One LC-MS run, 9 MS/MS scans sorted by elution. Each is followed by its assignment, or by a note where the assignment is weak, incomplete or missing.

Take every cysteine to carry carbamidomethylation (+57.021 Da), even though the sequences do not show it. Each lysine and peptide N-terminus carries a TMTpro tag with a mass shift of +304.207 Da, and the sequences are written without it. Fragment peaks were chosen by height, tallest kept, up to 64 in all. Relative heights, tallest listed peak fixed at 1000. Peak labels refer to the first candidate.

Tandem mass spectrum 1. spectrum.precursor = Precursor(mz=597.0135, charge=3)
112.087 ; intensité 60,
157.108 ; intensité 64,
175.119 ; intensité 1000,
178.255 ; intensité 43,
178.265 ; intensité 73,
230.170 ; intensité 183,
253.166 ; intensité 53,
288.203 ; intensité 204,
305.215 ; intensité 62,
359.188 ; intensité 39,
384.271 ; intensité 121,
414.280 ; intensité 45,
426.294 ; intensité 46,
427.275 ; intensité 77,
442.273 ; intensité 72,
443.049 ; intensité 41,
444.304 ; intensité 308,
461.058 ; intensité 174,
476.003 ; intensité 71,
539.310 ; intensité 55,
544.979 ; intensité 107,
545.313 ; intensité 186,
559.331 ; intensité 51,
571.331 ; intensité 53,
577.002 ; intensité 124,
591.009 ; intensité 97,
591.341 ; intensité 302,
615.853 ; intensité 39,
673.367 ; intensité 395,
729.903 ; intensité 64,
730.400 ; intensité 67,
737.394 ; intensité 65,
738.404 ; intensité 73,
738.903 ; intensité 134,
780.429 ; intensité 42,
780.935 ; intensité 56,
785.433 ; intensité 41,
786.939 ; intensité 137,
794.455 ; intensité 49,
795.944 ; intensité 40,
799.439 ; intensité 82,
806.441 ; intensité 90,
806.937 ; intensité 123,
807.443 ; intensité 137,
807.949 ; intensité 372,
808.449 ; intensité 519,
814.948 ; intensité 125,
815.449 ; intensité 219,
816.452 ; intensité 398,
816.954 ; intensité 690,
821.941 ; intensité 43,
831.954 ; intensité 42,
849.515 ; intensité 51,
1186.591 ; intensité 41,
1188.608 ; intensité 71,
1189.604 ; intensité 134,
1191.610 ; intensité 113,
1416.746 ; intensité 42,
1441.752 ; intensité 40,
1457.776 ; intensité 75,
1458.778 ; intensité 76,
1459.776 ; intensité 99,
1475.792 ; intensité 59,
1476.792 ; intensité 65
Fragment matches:
y1 175.12
y3 444.30
y4 559.33
b5++ 615.85
b6++ 673.37
b7++ 729.90
y1-H2O 157.11
y3-H2O 426.29
y3-NH3 427.28
b8-NH3++ 799.44
parent-H2O+++ 591.01
parent-NH3+++ 591.34
imm. R-NH3 112.09
intact tag 305.22
b7++ M+1 730.40
Top hit: SKYNEDIRR, probability 95%
Mass error: +2.6 ppm

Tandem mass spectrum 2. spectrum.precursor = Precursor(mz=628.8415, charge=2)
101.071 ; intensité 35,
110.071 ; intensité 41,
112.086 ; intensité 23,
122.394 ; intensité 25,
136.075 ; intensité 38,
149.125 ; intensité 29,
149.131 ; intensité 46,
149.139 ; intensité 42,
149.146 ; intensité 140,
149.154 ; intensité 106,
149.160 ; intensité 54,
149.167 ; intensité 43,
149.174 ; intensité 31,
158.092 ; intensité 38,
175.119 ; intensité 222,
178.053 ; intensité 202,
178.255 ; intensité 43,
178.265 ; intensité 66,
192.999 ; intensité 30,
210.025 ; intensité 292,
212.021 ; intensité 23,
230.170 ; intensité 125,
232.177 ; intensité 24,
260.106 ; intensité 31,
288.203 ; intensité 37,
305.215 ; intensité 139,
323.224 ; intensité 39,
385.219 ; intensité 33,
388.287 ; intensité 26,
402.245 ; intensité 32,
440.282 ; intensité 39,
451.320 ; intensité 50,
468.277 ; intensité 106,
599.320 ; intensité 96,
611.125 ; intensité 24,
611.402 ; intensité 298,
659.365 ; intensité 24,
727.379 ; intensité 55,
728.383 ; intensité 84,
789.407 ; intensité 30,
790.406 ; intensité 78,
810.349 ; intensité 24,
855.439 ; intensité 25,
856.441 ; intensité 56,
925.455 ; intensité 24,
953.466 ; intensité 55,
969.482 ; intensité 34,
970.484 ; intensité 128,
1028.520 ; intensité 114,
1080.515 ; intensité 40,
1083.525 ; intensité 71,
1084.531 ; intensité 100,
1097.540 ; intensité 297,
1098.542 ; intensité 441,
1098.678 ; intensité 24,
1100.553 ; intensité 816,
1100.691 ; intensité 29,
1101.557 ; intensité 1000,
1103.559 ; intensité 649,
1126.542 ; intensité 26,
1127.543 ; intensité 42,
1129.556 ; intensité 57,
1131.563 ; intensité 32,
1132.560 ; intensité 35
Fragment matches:
y1 175.12
y2 288.20
y3 402.25
y6 789.41
b1 468.28
b2 599.32
b3 727.38
b4 855.44
b5 969.48
y1-NH3 158.09
y3-NH3 385.22
a1 440.28
imm. Q 101.07
imm. R-NH3 112.09
imm. Y 136.08
intact tag 305.22
Top hit: YMQQNIR, probability 90%
Mass error: +1.3 ppm

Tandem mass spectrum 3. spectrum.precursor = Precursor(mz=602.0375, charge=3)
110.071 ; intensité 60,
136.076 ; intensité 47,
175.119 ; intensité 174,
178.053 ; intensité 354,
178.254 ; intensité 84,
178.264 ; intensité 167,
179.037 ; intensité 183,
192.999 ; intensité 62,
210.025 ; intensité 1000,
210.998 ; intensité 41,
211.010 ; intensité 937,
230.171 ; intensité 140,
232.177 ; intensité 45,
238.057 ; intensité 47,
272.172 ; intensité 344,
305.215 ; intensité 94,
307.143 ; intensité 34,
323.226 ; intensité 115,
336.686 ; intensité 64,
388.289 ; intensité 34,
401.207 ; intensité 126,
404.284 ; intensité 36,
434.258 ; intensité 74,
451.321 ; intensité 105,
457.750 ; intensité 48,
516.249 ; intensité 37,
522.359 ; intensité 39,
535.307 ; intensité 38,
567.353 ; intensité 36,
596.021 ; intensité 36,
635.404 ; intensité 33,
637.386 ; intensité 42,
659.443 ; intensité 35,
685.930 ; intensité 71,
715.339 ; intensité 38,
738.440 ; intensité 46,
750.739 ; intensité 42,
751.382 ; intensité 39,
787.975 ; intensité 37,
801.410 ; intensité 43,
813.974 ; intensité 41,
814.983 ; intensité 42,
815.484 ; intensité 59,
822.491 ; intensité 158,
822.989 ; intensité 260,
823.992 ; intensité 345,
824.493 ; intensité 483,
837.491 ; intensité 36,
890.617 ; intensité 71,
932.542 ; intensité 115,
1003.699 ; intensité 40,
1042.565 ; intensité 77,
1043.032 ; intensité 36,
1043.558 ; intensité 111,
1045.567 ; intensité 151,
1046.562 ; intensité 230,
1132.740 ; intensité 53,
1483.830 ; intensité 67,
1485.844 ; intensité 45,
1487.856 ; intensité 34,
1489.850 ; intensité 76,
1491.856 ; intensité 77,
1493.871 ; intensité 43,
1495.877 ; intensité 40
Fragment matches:
y1 175.12
y5 890.62
y6 1003.70
y7 1132.74
y8++ 635.40
y9++ 685.93
b1 434.26
b2 535.31
b3++ 336.69
b4 801.41
b4++ 401.21
b5++ 457.75
imm. H 110.07
intact tag 305.22
Top hit: ETHEIVALKR, probability 90%
Mass error: +2.4 ppm

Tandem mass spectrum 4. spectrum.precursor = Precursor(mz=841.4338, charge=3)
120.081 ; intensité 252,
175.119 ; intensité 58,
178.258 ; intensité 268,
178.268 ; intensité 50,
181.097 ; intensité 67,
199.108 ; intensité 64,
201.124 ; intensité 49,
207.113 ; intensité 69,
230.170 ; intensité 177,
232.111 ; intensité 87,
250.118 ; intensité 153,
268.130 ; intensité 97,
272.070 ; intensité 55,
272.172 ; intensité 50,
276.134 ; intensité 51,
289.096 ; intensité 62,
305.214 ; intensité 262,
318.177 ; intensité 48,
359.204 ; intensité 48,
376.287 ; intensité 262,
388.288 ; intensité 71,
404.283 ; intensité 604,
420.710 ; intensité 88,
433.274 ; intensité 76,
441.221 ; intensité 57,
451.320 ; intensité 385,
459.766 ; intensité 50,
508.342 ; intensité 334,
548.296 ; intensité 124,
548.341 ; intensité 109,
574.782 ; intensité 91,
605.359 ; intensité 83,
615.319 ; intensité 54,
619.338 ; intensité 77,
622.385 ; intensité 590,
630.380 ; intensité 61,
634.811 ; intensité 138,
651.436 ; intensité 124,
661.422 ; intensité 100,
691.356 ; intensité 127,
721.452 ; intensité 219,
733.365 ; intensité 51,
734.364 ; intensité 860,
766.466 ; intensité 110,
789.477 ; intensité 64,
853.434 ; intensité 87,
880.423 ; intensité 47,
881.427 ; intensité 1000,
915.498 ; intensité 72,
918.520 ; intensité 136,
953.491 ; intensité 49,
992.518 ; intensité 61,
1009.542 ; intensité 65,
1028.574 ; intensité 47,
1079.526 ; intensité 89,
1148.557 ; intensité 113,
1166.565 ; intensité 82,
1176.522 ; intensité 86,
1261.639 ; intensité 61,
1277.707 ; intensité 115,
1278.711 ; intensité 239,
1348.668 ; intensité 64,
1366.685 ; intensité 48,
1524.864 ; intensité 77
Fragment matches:
y1 451.32
y2 508.34
y3 622.39
y4 721.45
y6 1009.54
b1 433.27
b2 548.30
b3 619.34
b4 734.36
b5 881.43
b7 1079.53
b8 1166.57
b10 1366.69
y3-NH3 605.36
y6-NH3 992.52
b8-H2O 1148.56
b9-H2O 1261.64
b10-H2O 1348.67
a5 853.43
int. PT-H2O 181.10
int. PT 199.11
int. SL 201.12
int. FQ 276.13
int. QC 289.10
imm. F 120.08
intact tag 305.21
Top hit: QDADFPTSLSFQCVNGK, probability 99%
Mass error: +1.1 ppm
Probably mixed in: VPEWVDTVK [z=2] - b3 630.38, y3 651.44, y4 766.47, y8 1277.71

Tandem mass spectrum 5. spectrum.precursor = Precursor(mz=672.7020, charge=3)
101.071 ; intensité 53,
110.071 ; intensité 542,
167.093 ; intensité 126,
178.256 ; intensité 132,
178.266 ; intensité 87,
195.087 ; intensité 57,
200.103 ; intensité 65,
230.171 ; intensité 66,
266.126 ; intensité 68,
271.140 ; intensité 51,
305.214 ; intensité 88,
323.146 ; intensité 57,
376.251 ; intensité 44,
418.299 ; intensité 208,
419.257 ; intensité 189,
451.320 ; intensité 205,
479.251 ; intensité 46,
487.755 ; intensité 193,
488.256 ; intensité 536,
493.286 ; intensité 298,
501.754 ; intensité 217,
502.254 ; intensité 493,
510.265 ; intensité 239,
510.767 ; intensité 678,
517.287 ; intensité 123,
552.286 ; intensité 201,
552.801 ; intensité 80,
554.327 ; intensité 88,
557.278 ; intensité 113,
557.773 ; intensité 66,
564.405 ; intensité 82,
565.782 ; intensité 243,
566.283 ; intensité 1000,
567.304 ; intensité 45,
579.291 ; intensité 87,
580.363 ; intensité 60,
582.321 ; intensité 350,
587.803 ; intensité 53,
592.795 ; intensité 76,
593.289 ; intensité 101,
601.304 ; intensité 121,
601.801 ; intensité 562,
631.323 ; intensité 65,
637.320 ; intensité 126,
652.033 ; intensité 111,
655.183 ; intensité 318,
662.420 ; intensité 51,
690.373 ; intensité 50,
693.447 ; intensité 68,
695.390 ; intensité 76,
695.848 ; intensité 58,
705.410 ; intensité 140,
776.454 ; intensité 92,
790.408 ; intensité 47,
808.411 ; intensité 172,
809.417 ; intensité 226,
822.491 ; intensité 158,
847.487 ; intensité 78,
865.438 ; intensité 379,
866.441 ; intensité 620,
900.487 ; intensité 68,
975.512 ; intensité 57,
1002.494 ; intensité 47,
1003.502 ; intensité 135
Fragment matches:
y1 451.32
y2 580.36
y3 695.39
b1 418.30
b3 662.42
intact tag 305.21
Top hit: LPFNEGM(+15.99)VLDEK, probability 90%
Mass error: -2.6 ppm

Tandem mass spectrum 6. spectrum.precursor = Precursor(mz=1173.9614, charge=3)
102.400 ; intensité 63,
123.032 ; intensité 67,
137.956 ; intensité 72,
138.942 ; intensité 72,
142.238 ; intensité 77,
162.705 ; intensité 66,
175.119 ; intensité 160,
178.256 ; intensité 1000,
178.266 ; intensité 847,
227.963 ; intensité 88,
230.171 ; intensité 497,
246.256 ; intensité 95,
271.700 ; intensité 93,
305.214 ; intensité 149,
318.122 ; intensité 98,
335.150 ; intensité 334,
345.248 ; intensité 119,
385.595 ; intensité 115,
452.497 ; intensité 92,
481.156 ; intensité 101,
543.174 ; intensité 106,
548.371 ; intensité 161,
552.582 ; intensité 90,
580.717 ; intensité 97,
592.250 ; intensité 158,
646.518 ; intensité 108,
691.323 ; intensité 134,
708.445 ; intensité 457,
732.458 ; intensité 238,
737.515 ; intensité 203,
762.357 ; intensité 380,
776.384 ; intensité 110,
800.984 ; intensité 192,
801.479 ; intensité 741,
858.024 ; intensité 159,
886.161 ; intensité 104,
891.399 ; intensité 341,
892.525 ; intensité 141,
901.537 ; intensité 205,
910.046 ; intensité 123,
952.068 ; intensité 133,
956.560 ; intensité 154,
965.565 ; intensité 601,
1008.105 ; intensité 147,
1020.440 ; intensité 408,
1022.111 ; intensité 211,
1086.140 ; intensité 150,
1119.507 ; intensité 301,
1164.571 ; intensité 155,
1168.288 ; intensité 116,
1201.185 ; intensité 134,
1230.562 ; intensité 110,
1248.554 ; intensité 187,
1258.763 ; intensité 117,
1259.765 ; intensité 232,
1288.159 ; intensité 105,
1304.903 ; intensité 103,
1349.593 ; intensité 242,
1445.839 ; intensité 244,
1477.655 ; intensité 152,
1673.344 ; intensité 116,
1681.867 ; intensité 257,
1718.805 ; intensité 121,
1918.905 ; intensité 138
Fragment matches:
y1 175.12
y2 335.15
y4 592.25
y5 691.32
y6 762.36
y7 891.40
y8 1020.44
y9 1119.51
y10 1248.55
y11 1349.59
y12 1477.66
y14 1718.81
y16 1918.91
b1 737.52
b4++ 708.45
b6++ 801.48
b7++ 858.02
b8++ 901.54
b9++ 965.57
b10++ 1022.11
b11++ 1086.14
b13++ 1201.19
y2-NH3 318.12
b8-H2O++ 892.53
b9-H2O++ 956.56
parent-NH3+++ 1168.29
intact tag 305.21
Top hit: KKMDADLSQLQTEVEEAVQECR, probability 99%
Mass error: +2.6 ppm

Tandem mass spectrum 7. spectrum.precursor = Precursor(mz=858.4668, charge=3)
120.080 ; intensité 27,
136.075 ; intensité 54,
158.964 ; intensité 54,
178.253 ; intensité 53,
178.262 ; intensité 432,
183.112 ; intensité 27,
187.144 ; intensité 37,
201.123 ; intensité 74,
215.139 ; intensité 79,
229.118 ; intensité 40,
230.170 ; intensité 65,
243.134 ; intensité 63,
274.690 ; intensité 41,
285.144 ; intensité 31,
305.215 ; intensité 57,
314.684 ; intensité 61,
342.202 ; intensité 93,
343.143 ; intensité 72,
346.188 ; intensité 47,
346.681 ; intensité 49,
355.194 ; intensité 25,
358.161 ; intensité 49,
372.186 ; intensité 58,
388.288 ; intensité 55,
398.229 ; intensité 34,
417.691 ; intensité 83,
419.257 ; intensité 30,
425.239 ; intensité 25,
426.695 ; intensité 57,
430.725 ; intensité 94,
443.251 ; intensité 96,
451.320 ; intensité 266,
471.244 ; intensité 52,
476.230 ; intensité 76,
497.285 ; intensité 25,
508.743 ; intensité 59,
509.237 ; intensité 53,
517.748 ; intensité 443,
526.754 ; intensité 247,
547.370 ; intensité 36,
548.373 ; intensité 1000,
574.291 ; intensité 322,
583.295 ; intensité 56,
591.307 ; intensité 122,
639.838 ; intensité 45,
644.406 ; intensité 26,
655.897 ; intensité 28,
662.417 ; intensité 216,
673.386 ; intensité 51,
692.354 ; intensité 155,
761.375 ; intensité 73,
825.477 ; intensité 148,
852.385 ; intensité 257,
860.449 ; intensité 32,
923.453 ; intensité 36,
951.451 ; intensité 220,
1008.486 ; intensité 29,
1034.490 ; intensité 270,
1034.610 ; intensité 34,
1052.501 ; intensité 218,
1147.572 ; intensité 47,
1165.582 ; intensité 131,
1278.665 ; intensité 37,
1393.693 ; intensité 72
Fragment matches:
y1 451.32
y2 548.37
y2++ 274.69
y3 662.42
y4 825.48
b1 419.26
b3 591.31
b4 692.35
b5 852.39
b6 951.45
b7 1052.50
b8 1165.58
b9 1278.67
b10 1393.69
y3-H2O 644.41
b7-H2O 1034.49
b8-H2O 1147.57
a6 923.45
int. VT-H2O 183.11
int. TL-CO 187.14
int. VT 201.12
int. TL 215.14
int. LD 229.12
int. LE 243.13
int. LLD 342.20
int. DLE 358.16
int. TLLD 443.25
int. LDLE 471.24
imm. Y 136.08
intact tag 305.22
Top hit: NGDTCVTLLDLELYNPK, probability 99%
Mass error: +3.2 ppm

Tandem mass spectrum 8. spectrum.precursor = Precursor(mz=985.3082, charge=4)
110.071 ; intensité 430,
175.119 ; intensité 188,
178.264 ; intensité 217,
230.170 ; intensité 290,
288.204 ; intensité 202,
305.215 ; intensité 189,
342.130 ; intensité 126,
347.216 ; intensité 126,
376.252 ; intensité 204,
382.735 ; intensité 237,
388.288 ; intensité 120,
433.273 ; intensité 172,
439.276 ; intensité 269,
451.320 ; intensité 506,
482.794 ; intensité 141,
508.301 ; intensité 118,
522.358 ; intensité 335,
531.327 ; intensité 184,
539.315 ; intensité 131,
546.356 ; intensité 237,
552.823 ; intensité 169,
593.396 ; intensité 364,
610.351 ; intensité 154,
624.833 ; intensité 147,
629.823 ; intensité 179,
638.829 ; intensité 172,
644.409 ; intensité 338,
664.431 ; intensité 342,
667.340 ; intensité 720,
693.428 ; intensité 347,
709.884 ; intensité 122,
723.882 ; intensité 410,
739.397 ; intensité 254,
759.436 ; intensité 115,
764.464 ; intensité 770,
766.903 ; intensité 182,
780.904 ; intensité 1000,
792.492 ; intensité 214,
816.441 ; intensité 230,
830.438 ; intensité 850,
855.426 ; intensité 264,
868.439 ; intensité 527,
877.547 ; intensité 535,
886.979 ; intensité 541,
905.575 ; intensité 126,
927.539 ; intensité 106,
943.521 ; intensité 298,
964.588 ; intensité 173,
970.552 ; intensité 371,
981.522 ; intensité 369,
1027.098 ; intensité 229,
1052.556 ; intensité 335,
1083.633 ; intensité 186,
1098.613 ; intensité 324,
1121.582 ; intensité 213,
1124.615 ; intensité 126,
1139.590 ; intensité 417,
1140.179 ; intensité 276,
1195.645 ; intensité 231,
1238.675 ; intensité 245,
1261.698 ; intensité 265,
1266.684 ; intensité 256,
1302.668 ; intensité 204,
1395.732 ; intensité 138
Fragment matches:
y1 451.32
y2 522.36
y3 593.40
y4 664.43
y5 792.49
y6 905.58
y12++ 970.55
y13++ 1027.10
y14++ 1083.63
y15++ 1140.18
b1 376.25
b2 539.32
b3 610.35
b4 739.40
b5 868.44
b6 981.52
b7 1052.56
b8 1139.59
b9++ 638.83
b10++ 667.34
b11++ 723.88
b12++ 780.90
b13++ 830.44
b14++ 886.98
b15++ 943.52
b8-H2O 1121.58
b9-H2O++ 629.82
b18-H2O++ 1098.61
imm. H 110.07
intact tag 305.22
Top hit: AYAEELASHGLNVILISQEEEKLQAAAK, probability 99%
Mass error: +1.4 ppm
Probably mixed in: QLFALSCAAEEQGM(+15.99)LPEDLSGVIR [z=3] - y1 175.12, y2 288.20, y5 531.33, b2 546.36, y6 644.41, b3 693.43, y7 759.44, b4 764.46, b5 877.55, b7 1124.62, b8 1195.65, b9 1266.68, y12 1302.67, b10 1395.73

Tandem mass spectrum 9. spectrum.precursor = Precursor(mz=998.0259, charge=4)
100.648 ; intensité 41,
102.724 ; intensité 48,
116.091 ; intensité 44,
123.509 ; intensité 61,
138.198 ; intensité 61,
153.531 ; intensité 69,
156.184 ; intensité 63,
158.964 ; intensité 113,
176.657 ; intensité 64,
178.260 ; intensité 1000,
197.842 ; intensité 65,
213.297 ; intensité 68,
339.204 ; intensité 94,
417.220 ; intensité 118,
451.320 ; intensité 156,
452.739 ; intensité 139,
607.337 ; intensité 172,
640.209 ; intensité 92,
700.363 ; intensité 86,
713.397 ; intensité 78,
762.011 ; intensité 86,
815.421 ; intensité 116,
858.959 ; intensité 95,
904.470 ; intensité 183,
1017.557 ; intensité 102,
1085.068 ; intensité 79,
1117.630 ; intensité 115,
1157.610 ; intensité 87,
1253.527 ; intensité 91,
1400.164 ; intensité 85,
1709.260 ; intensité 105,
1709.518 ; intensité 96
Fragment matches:
y1 451.32
b3 607.34
b6 904.47
b7 1017.56
b5-H2O 815.42
Top hit: SSQPEALVSLTNNAVAFAPLQTLTDEEIM(+15.99)M(+15.99)K, probability 60%

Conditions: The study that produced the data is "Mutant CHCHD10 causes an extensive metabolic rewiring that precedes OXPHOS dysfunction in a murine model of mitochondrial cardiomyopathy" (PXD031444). Sampled organism(s): Mus musculus. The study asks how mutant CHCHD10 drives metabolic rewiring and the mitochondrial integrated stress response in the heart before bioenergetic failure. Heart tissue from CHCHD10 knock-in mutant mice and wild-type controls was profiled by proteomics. The sample: material: heart. Enzyme used for proteolysis: trypsin. Instrument: Orbitrap Fusion Lumos; fragmentation: HCD.